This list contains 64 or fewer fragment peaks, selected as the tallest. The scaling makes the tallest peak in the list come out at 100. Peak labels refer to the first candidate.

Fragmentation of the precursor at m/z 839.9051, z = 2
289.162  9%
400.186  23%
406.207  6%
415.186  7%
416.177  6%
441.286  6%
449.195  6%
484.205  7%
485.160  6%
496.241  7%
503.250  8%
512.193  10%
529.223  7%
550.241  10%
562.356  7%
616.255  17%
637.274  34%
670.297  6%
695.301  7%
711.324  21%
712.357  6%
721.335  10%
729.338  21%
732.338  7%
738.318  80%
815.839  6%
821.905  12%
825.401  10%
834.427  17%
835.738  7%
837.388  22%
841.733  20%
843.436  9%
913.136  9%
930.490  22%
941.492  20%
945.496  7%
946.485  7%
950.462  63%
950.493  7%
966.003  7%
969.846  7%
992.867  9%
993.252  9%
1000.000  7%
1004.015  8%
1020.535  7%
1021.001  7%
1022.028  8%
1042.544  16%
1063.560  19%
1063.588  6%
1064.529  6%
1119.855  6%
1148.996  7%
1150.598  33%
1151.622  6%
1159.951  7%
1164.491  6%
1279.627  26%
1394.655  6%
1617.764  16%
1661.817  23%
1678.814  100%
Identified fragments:
y2 289.162
y3 449.195
y4 550.241
y5 637.274
y6 738.318
y7 837.388
y8 950.462
y9 1063.560
y10 1150.598
y11 1279.627
b4 400.186
b5 529.223
b6 616.255
b7 729.338
b9 941.492
b10 1042.544
b5-NH3 512.193
b7-H2O 711.324
b8-NH3 825.401
parent 1678.814
Proposed sequence: NDGIESLLVTSTC[+57.0215]NR
P(correct): 50%
Could also be: NDGIESLIVTSTC[+57.0215]NR [50%]
Mass alone cannot separate the I and L versions.

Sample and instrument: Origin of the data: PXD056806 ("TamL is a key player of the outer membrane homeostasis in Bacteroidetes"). Sample species: Flavobacterium johnsoniae. The sample: medium: CYE medium. Proteolysis was carried out with trypsin. The instrument was timsTOF Pro.